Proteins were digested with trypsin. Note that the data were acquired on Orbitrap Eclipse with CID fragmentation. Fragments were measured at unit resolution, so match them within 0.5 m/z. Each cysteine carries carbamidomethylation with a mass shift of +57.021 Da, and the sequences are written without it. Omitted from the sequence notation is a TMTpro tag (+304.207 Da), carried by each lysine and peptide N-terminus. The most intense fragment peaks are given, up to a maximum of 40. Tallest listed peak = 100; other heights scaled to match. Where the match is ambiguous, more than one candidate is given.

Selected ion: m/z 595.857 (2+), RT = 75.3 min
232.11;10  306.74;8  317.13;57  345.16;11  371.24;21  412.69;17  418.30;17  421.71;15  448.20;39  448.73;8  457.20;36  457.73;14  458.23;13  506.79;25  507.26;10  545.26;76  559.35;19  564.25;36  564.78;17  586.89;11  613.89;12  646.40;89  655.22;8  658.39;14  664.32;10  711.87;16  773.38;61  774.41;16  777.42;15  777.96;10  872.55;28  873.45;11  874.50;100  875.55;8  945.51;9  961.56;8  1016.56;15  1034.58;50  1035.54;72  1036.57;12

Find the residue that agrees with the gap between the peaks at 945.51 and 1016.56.
The step is 71.05; alanine (A) has residue mass 71.04 and matches it.

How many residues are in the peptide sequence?
The peptide has 8 residues.

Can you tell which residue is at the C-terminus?
Arginine (R)

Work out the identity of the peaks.
345.16 y3+ +VAR, 545.26 y5+ +EA, 773.38 y7+ +LD, 418.30 b1+ +L, 646.40 b3+ +LD, 945.51 b6+ +EAV, 1016.56 b7+ +A, 586.89 parent-H2O++, 774.41 y7+ isotope

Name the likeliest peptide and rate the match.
{"LLDEAVAR": 0.95}